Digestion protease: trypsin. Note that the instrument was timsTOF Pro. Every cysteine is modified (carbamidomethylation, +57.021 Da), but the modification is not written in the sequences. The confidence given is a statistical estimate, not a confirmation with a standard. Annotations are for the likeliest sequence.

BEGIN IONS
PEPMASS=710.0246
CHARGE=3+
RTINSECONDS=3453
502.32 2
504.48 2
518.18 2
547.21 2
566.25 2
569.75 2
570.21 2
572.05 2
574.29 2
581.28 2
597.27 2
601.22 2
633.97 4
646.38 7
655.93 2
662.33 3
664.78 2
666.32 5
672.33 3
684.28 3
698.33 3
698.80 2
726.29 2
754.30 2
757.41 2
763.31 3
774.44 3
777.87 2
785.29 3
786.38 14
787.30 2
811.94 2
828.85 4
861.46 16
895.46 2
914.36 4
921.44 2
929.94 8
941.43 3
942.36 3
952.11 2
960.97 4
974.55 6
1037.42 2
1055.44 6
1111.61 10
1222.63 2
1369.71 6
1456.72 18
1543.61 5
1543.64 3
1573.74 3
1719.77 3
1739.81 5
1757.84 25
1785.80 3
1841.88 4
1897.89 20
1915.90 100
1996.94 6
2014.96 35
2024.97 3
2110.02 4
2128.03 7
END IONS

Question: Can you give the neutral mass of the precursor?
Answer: 2127.052 Da, found by subtracting 1.00728 from the m/z and multiplying the difference by 3.

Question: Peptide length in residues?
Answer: Peptide length = 19 residues.

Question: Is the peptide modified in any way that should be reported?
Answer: No modifications to list.

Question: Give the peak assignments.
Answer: 502.32 = y(4)+, 646.38 = y(6)+, 774.44 = y(7)+, 861.46 = y(8)+, 974.55 = y(9)+, 1111.61 = y(10)+, 1369.71 = y(12)+, 1456.72 = y(13)+, 786.38 = y(14)++, 1757.84 = y(15)+, 929.94 = y(16)++, 1915.90 = y(17)+, 2014.96 = y(18)+, 672.33 = b(6)+, 757.41 = y(7)-NH3+, 1222.63 = y(11)-H2O+, 777.87 = y(14)-NH3++, 1739.81 = y(15)-H2O+, 1841.88 = y(16)-NH3+, 921.44 = y(16)-NH3++, 1897.89 = y(17)-H2O+, 1996.94 = y(18)-H2O+, 518.18 = int WDSE

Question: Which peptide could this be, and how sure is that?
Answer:
1) IVGTWDSEEHISQGSEILK	very strong